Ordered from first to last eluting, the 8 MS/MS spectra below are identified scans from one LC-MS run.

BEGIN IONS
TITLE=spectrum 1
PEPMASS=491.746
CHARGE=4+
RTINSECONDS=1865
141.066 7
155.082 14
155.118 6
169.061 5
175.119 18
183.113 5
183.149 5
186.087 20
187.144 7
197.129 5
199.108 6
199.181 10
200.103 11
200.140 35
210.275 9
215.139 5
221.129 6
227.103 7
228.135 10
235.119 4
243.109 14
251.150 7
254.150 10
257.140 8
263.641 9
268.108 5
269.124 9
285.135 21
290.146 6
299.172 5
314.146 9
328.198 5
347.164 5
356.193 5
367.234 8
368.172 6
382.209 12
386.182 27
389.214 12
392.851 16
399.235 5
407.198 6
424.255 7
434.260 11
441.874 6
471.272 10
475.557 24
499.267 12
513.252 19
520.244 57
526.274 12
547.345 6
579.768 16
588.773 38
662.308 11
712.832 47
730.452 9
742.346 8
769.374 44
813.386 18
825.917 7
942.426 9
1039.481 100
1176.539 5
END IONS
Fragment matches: y1 at 175.119, y2 at 290.146, y3 at 389.214, y4 at 526.274, y4^2 at 263.641, y6 at 742.346, y7 at 813.386, y7^2 at 407.198, y8 at 942.426, y9 at 1039.481, y9^2 at 520.244, y9^3 at 347.164, y10 at 1176.539, y10^2 at 588.773, y10^3 at 392.851, y11^2 at 662.308, y11^3 at 441.874, y12^2 at 712.832, y12^3 at 475.557, y13^2 at 769.374, y13^3 at 513.252, y14^2 at 825.917, b3 at 200.103, b4 at 314.146, y10-H2O^2 at 579.768, internal AN at 186.087, internal IT-CO at 187.144, internal IT-H2O at 197.129, internal PE-CO at 199.108, internal NI-CO at 200.140, internal IT at 215.139, internal PE at 227.103, internal NI at 228.135, internal HP at 235.119, internal GAN at 243.109, internal FH-CO at 257.140, internal FH at 285.135, internal ANI at 299.172, internal GANI at 356.193, internal TFH-H2O at 368.172, internal TFH at 386.182, internal ITFH at 499.267
What it could be:
  AGANIITFHPEASEHVDR (confidence 99%)
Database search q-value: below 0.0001 | Order taken from the database: A1-A3, S13-E14

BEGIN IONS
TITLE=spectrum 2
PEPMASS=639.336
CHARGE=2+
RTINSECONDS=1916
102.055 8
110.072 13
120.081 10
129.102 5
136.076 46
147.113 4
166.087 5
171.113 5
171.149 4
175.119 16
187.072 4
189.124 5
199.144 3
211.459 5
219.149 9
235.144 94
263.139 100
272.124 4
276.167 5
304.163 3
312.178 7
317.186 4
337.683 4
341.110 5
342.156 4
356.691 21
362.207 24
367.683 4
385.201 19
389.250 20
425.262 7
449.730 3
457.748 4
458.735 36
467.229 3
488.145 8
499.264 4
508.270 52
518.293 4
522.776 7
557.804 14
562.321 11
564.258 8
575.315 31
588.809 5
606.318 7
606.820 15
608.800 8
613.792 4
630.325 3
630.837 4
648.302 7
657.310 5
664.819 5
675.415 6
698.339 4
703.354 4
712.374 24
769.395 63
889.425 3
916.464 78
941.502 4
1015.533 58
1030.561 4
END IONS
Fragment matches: y2 at 276.167, y3 at 389.250, y4 at 518.293, y5 at 575.315, y6 at 712.374, y6^2 at 356.691, y7 at 769.395, y7^2 at 385.201, y8 at 916.464, y8^2 at 458.735, y9 at 1015.533, y9^2 at 508.270, y10^2 at 557.804, b2 at 263.139, b3 at 362.207, b6 at 703.354, b8 at 889.425, y1-H2O at 102.055, y8-H2O^2 at 449.730, y9-H2O^2 at 499.264, a2 at 235.144, prec-H2O^2 at 630.325, internal VV-CO at 171.149, internal GE at 187.072, internal VV at 199.144, internal VFG at 304.163, internal FGH at 342.156, H immonium at 110.072, F immonium at 120.081, Y immonium at 136.076
What it could be:
  YVVFGHGEIRT (confidence 99%)
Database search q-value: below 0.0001 | Order taken from the database: R10-T11

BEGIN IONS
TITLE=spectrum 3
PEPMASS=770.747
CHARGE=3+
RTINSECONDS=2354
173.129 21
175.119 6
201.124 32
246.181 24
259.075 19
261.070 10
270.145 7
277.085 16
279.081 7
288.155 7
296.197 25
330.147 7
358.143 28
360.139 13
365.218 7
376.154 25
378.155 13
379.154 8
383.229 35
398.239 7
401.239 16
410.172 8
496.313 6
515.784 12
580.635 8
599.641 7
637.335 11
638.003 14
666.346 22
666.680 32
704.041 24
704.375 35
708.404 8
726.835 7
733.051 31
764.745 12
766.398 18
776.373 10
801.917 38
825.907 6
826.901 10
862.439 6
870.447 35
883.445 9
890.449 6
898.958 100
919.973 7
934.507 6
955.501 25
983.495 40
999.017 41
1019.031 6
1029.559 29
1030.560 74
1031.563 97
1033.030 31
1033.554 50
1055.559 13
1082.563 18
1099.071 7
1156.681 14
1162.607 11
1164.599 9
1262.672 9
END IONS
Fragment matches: y2 at 246.181, y3^2 at 173.129, y13^2 at 766.398, y14^2 at 801.917, y15^2 at 870.447, y16^2 at 898.958, y17^2 at 955.501, y18^2 at 999.017, y18^3 at 666.346, y19^2 at 1055.559, y19^3 at 704.041, y20^2 at 1099.071, y20^3 at 733.051, b2 at 201.124, b4 at 401.239, b7 at 708.404, b18^2 at 983.495, b19^2 at 1033.030, b20^2 at 1082.563, y16-NH3^2 at 890.449, b3-H2O at 296.197, b4-H2O at 383.229, b5-H2O at 496.313, prec-H2O^3 at 764.745, internal SLS-H2O at 270.145, internal SLS at 288.155, y18^3 13C at 666.680, y19^3 13C at 704.375
What it could be:
  LSLSIGHATC(cam)LQGDRLNEVVK (confidence 99%)
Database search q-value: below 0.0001 | Order taken from the database: T9-E18

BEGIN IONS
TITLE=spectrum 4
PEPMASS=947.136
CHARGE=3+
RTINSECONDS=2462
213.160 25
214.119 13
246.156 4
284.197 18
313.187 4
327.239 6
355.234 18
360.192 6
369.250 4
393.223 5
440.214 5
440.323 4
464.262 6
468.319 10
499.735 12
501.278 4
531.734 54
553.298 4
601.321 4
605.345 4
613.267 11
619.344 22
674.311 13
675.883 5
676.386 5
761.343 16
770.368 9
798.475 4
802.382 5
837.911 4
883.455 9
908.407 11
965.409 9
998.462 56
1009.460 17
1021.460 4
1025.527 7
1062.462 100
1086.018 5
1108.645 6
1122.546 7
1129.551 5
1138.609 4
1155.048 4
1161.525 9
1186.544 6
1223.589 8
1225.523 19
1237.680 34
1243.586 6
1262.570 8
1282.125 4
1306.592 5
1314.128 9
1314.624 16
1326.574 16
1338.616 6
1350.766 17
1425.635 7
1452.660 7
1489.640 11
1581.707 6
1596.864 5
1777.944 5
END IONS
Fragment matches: y2 at 246.156, y3 at 393.223, y4 at 464.262, y5 at 601.321, y8 at 965.409, y9 at 1062.462, y9^2 at 531.734, y10 at 1225.523, y10^2 at 613.267, y11 at 1326.574, y12 at 1489.640, y17^2 at 1021.460, y20^2 at 1186.544, y23^2 at 1314.128, b2 at 213.160, b3 at 284.197, b4 at 355.234, b5 at 468.319, b8 at 798.475, b11 at 1108.645, b12 at 1237.680, b12^2 at 619.344, b13 at 1350.766, b13^2 at 675.883, b16 at 1777.944, y9-CH4SO at 998.462, y9-CH4SO^2 at 499.735, y10-CH4SO at 1161.525, y11-CH4SO at 1262.570, y12-CH4SO at 1425.635, y23-CH4SO^2 at 1282.125, b15-H2O at 1596.864, a4 at 327.239, a5 at 440.323, internal PNVE at 440.214, internal PNVEI at 553.298, b13^2 13C at 676.386, y23^2 13C at 1314.624
What it could be:
  IVAALSDKPNVEIYTYPGC(cam)M(ox)HAFAR (confidence 99%)
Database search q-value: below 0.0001 | Order taken from the database: I1-V2, S6-K8, P9-V11, G18-M20, A24-R25
Likely interfering peptide: VNVENDTLTFSPADESR, charge 2, m/z 947.44; its peaks: b2 at 214.119, b3 at 313.187, y6 at 674.311, y7 at 761.343, y8 at 908.407, y9 at 1009.460, y10 at 1122.546, y11 at 1223.589, y12 at 1338.616, y13 at 1452.660, y14 at 1581.707

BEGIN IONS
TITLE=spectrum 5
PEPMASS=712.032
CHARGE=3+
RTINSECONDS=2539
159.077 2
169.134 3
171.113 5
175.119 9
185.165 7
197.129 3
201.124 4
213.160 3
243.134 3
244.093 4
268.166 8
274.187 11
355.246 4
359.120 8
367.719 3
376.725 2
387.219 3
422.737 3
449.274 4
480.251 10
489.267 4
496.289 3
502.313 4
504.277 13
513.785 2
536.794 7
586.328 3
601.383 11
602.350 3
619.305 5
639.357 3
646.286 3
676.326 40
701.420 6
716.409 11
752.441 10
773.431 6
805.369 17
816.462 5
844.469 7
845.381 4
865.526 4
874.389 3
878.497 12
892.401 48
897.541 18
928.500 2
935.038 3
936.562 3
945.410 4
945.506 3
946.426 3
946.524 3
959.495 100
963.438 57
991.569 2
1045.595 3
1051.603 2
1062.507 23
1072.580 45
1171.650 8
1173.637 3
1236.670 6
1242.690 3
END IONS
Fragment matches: y1 at 175.119, y2 at 274.187, y4 at 504.277, y5 at 619.305, y6 at 676.326, y7 at 805.369, y8 at 892.401, y9 at 963.438, y10 at 1062.507, b3 at 355.246, b4 at 502.313, b5 at 601.383, b6 at 716.409, b7 at 773.431, b7^2 at 387.219, b8 at 844.469, b8^2 at 422.737, b9 at 959.495, b9^2 at 480.251, b10 at 1072.580, b10^2 at 536.794, b11 at 1171.650, b11^2 at 586.328, b12 at 1242.690, y8-H2O at 874.389, internal AS at 159.077, internal VA at 171.113, internal IV-CO at 185.165, internal IV at 213.160, internal DGA at 244.093, internal DGAD at 359.120
What it could be:
  RVVFVDGADIVASEGDTEVR (confidence 99%)
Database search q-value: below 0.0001 | Order taken from the database: R1-V3, T17-E18
Likely interfering peptide: GRPVGATLIADGQPVVIGGVEK, charge 3, m/z 711.74; its peaks: y5 at 489.267, y6 at 602.350, b7 at 639.357, y7 at 701.420, b8 at 752.441, b9 at 865.526, y9 at 897.541, b10 at 936.562, b13 at 1236.670

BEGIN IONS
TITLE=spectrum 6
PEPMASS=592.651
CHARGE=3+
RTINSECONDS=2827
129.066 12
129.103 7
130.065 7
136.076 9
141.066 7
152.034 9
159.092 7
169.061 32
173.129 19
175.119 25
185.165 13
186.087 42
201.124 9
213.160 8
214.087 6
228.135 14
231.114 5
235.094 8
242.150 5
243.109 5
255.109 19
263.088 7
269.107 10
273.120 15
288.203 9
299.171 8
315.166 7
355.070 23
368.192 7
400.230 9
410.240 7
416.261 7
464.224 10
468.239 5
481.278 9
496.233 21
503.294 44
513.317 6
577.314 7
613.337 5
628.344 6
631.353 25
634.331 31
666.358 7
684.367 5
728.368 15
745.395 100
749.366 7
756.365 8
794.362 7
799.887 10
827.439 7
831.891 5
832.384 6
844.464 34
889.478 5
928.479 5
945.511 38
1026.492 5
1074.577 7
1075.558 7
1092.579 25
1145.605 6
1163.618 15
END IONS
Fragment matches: y1 at 175.119, y2 at 288.203, y3 at 416.261, y4 at 503.294, y5 at 631.353, y6 at 745.395, y7 at 844.464, y8 at 945.511, y9 at 1092.579, y10 at 1163.618, b2 at 186.087, b3 at 273.120, b7 at 613.337, b8 at 684.367, b12 at 1145.605, y6-NH3 at 728.368, y7-NH3 at 827.439, y8-NH3 at 928.479, y9-H2O at 1074.577, y9-NH3 at 1075.558, b2-NH3 at 169.061, b3-H2O at 255.109, b4-H2O at 368.192, b8-H2O at 666.358, internal SL-CO at 173.129, internal SL at 201.124, internal LGG at 228.135, internal QL at 242.150, internal NQ at 243.109, internal GGLA at 299.171, internal TVN at 315.166
What it could be:
  GQSLGGLAFTVNQSQLR (confidence 99%)
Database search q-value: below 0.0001 | Order taken from the database: G1-Q2, L4-L7

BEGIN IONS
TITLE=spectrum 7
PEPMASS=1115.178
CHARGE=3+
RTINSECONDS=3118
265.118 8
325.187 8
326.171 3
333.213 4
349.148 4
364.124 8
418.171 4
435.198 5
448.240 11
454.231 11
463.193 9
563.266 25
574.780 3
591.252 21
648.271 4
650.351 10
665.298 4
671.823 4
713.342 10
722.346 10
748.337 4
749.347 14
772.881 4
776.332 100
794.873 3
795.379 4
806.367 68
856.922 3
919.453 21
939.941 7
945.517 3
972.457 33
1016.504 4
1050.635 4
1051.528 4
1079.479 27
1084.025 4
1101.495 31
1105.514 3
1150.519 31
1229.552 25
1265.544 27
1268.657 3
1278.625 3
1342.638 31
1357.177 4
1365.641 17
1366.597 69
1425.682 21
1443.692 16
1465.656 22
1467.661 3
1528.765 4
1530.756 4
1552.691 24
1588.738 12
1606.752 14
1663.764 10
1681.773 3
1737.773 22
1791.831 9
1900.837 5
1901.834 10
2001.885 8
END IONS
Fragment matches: y3 at 333.213, y4 at 448.240, y5 at 563.266, y6 at 749.347, y7 at 806.367, y8 at 919.453, y9 at 1079.479, y10 at 1150.519, y11 at 1265.544, y12 at 1366.597, y13 at 1465.656, y14 at 1552.691, y16 at 1737.773, y17 at 1900.837, y18 at 2001.885, b3 at 364.124, b4 at 463.193, b5 at 591.252, b6 at 648.271, b7 at 776.332, b9 at 972.457, b10 at 1101.495, b11 at 1229.552, b12 at 1342.638, b12^2 at 671.823, b13 at 1443.692, b13^2 at 722.346, b14 at 1606.752, b15 at 1663.764, b16 at 1791.831, b17^2 at 939.941, b13-H2O at 1425.682, b13-H2O^2 at 713.342, b14-H2O at 1588.738, b14-H2O^2 at 794.873, a4 at 435.198, a7 at 748.337, internal TY at 265.118, internal QPV at 325.187, internal PVE at 326.171, internal YGQ at 349.148, internal QPVE at 454.231, b14-H2O^2 13C at 795.379, y17 13C at 1901.834
What it could be:
  (pyro)-QDHVQGQPVEQLTYGQSVTDAC(cam)IGWDDSVK (confidence 99%)
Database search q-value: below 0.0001 | Order taken from the database: Q1-H3, P8-V9, S28-K30

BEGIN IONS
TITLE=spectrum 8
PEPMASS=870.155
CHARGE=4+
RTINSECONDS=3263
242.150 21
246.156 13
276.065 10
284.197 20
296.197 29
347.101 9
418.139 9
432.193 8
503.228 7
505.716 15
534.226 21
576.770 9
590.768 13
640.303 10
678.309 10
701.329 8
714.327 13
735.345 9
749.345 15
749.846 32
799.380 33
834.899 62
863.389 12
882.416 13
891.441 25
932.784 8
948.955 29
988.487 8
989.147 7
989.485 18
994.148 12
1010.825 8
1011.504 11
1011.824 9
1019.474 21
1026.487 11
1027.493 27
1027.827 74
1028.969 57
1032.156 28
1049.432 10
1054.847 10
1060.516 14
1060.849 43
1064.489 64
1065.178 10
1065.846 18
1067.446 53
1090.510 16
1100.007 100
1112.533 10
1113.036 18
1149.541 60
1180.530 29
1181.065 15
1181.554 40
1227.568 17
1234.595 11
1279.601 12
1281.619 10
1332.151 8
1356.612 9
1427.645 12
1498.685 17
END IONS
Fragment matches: y2 at 246.156, y6 at 735.345, y7 at 882.416, y8 at 1019.474, y9 at 1090.510, y10 at 1227.568, y11 at 1356.612, y12 at 1427.645, y12^2 at 714.327, y13 at 1498.685, y13^2 at 749.846, y14^2 at 799.380, y15^2 at 834.899, y16^2 at 891.441, y17^2 at 948.955, y18^2 at 1028.969, y19^2 at 1064.489, y20^2 at 1100.007, y21^2 at 1149.541, y23^2 at 1234.595, b2 at 242.150, b6 at 678.309, b7 at 749.345, b9 at 863.389, b11 at 1067.446, b12 at 1180.530, b13 at 1279.601, b11-H2O at 1049.432, internal C(cam)D at 276.065, internal LVA at 284.197, internal AC(cam)D at 347.101, internal AAC(cam)D at 418.139
What it could be:
  IQGDTYAGGM(ox)GLVAAC(cam)DIAVAAEHAHFC(cam)LSEAR (confidence 99%)
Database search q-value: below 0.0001 | Order taken from the database: I1-Q2, G3-Y6, C28-E31, A32-R33

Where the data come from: The sample analysed here came from Cupriavidus necator H16. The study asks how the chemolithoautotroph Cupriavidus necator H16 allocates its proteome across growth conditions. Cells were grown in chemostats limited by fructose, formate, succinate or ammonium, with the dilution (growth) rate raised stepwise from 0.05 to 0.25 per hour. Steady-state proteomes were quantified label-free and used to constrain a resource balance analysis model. Experimental condition: strain: H16 (DSM 428); genome: GCA_000009285.2; material: whole cells; setting: chemostat steady state; medium: minimal medium, ammonium limitation (fructose carbon source); dilution rate: 0.25 per hour. Digestion of the proteins employed trypsin. The mass spectrometer used was Q Exactive HF, with HCD as the fragmentation method.